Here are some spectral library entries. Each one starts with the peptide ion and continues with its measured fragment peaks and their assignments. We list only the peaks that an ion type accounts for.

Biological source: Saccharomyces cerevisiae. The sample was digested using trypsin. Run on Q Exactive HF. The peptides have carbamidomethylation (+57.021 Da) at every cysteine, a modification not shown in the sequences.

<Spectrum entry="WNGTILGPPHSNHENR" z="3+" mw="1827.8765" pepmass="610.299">
<peak_list>
  <ion mz="159.092" intensity="100" ion="W immonium"/>
  <ion mz="175.119" intensity="40" ion="y1"/>
  <ion mz="284.102" intensity="21" ion="b2-17"/>
  <ion mz="289.162" intensity="35" ion="y2"/>
  <ion mz="495.727" intensity="10" ion="y8^2"/>
  <ion mz="544.255" intensity="20" ion="y9^2"/>
  <ion mz="669.306" intensity="10" ion="y5"/>
  <ion mz="756.336" intensity="42" ion="y6"/>
  <ion mz="893.397" intensity="22" ion="y7"/>
  <ion mz="990.447" intensity="55" ion="y8"/>
  <ion mz="1087.501" intensity="23" ion="y9"/>
  <ion mz="1144.525" intensity="36" ion="y10"/>
</peak_list>
</Spectrum>
Reliability: 99%

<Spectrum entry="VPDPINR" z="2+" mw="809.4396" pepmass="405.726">
<peak_list>
  <ion mz="70.066" intensity="100" ion="P immonium"/>
  <ion mz="86.097" intensity="43" ion="L/I immonium"/>
  <ion mz="158.093" intensity="4" ion="y1-17"/>
  <ion mz="169.134" intensity="4" ion="a2"/>
  <ion mz="175.119" intensity="21" ion="y1"/>
  <ion mz="183.149" intensity="13" ion="int PI-28"/>
  <ion mz="185.092" intensity="28" ion="int PD-28"/>
  <ion mz="211.144" intensity="5" ion="int PI"/>
  <ion mz="213.087" intensity="27" ion="int PD"/>
  <ion mz="250.152" intensity="13" ion="y4^2"/>
  <ion mz="272.135" intensity="6" ion="y2-17"/>
  <ion mz="289.161" intensity="8" ion="y2"/>
  <ion mz="325.188" intensity="1" ion="int PIN"/>
  <ion mz="356.191" intensity="1" ion="y6^2"/>
  <ion mz="402.245" intensity="8" ion="y3"/>
  <ion mz="482.273" intensity="4" ion="y4-17"/>
  <ion mz="499.298" intensity="78" ion="y4"/>
  <ion mz="614.325" intensity="2" ion="y5"/>
</peak_list>
</Spectrum>
Reliability: 99%

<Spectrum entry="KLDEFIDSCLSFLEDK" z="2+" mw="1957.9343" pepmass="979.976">
<peak_list>
  <ion mz="147.113" intensity="57" ion="y1"/>
  <ion mz="262.140" intensity="100" ion="y2"/>
  <ion mz="357.214" intensity="23" ion="b3"/>
  <ion mz="373.172" intensity="81" ion="y3-18"/>
  <ion mz="391.182" intensity="59" ion="y3"/>
  <ion mz="504.266" intensity="30" ion="y4"/>
  <ion mz="633.323" intensity="17" ion="b5"/>
  <ion mz="651.334" intensity="22" ion="y5"/>
  <ion mz="738.365" intensity="72" ion="y6"/>
  <ion mz="861.435" intensity="18" ion="b7"/>
  <ion mz="1098.513" intensity="19" ion="y9"/>
  <ion mz="1213.539" intensity="20" ion="y10"/>
</peak_list>
</Spectrum>
Reliability: 99%

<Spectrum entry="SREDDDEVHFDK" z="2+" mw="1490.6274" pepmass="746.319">
<peak_list>
  <ion mz="110.072" intensity="52" ion="H immonium"/>
  <ion mz="129.102" intensity="100" ion="y1-18"/>
  <ion mz="147.113" intensity="25" ion="y1"/>
  <ion mz="227.113" intensity="5" ion="b2-17"/>
  <ion mz="262.139" intensity="9" ion="y2"/>
  <ion mz="400.160" intensity="3" ion="int HFD"/>
  <ion mz="409.208" intensity="11" ion="y3"/>
  <ion mz="488.204" intensity="4" ion="b4"/>
  <ion mz="603.237" intensity="14" ion="b5"/>
  <ion mz="718.262" intensity="29" ion="b6"/>
  <ion mz="847.307" intensity="38" ion="b7"/>
  <ion mz="918.376" intensity="10" ion="a8"/>
  <ion mz="946.373" intensity="35" ion="b8"/>
</peak_list>
</Spectrum>
Reliability: 99%

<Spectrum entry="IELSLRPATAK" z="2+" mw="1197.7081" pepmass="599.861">
<peak_list>
  <ion mz="84.081" intensity="17" ion="K-17 immonium"/>
  <ion mz="86.097" intensity="100" ion="L/I immonium"/>
  <ion mz="102.055" intensity="6" ion="E immonium"/>
  <ion mz="129.102" intensity="22" ion="y1-18"/>
  <ion mz="147.113" intensity="17" ion="y1"/>
  <ion mz="169.097" intensity="4" ion="int PA"/>
  <ion mz="215.139" intensity="46" ion="a2"/>
  <ion mz="218.150" intensity="5" ion="y2"/>
  <ion mz="243.134" intensity="37" ion="b2"/>
  <ion mz="470.308" intensity="6" ion="int LSLR"/>
  <ion mz="487.287" intensity="10" ion="y5"/>
  <ion mz="643.388" intensity="5" ion="y6"/>
  <ion mz="712.438" intensity="4" ion="b6"/>
  <ion mz="756.472" intensity="7" ion="y7"/>
  <ion mz="843.504" intensity="24" ion="y8"/>
  <ion mz="938.576" intensity="5" ion="y9-18"/>
  <ion mz="956.589" intensity="34" ion="y9"/>
  <ion mz="1067.622" intensity="5" ion="y10-18"/>
  <ion mz="1085.631" intensity="15" ion="y10"/>
</peak_list>
</Spectrum>
Reliability: 99%